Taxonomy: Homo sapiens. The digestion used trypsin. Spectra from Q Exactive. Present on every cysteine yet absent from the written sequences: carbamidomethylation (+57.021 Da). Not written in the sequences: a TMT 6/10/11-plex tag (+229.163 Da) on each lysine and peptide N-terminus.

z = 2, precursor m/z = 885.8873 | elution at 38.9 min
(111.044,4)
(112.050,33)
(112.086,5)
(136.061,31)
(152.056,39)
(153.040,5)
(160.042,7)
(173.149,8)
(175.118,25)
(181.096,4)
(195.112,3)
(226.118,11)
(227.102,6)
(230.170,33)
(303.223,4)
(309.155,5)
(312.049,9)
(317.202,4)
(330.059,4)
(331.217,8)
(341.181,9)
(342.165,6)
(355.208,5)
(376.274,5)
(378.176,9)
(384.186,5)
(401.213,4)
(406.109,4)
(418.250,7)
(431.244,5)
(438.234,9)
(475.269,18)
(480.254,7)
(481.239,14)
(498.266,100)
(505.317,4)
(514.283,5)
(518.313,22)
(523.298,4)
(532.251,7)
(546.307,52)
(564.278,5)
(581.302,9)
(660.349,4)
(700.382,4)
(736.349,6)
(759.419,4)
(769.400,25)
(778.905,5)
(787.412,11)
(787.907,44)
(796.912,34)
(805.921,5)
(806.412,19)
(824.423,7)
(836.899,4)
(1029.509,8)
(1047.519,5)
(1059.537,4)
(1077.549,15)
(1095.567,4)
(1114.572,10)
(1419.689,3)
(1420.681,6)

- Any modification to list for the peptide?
  Yes, it bears phosphorylation on S7 and phosphorylation on T10.

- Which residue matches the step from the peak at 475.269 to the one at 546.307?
  The gap amounts to 71.038; the matching residue is alanine (A) at residue mass 71.037.

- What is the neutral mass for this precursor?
  1769.760 Da, calculated as (m/z − 1.00728) × 2.

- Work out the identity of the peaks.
  - y1, 175.118
- y3, 401.213
- y4, 498.266
- b1, 331.217
- b2, 418.250
- b3, 475.269
- b4, 546.307
- b6, 700.382
- y3-NH3, 384.186
- y4-H2O, 480.254
- y4-NH3, 481.239
- y5-H3PO4, 581.302
- y7-H3PO4, 806.412
- b7-H3PO4, 769.400
- a1, 303.223
- a4, 518.313
- p-H3PO4++, 836.899
- internal GAP, 226.118
- Imm-R-NH3, 112.086
- cleaved tag, 230.170

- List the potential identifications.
  1) TSGAPGS(ph)PQT(ph)PPER: 0.99

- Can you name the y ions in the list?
  y1, y3 and y4.

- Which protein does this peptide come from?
  Protein HEXIM2 (HEXIM2, Q96MH2), residues 23 to 36.

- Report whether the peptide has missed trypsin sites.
  None were missed.

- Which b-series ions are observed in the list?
  b1, b2, b3, b4 and b6.